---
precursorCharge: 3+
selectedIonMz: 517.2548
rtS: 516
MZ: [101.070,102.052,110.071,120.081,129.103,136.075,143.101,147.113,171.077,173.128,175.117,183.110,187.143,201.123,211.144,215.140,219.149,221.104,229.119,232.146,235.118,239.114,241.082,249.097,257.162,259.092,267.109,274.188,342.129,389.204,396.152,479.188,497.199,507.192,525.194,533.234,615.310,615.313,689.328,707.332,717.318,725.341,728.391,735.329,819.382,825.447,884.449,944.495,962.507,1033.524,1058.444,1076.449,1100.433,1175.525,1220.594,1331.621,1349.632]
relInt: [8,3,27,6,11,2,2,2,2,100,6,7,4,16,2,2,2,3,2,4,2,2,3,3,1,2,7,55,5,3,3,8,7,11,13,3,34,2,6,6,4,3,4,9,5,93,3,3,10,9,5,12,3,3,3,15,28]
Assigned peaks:
y1 +R	175.117
y2 +V	274.188
y5 +PED	615.310
y6 +I	728.391
y7 +P	825.447
y8 +H	962.507
y10 +EE	1220.594
y11 +E	1349.632
b2 +TV	201.123
y2-NH3	257.162
y8-H2O	944.495
y11-H2O	1331.621
b2-H2O	183.110
a2	173.128
int. PI	211.144
int. VE	229.119
int. HP	235.118
int. EH-CO	239.114
int. EE-H2O	241.082
int. EH-H2O	249.097
int. EE	259.092
int. EH	267.109
int. PED	342.129
int. EEH	396.152
int. EEEH	525.194
H immonium	110.071
ID: TVEEEHPIPEDVR (confidence 99%)
Modified residues: none; Molecular formula: C66H104N18O25; Precursor error: +0.4 ppm; Explained intensity: 74%; Measured neutral mass: 1548.743 Da

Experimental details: Digestion of the proteins employed trypsin.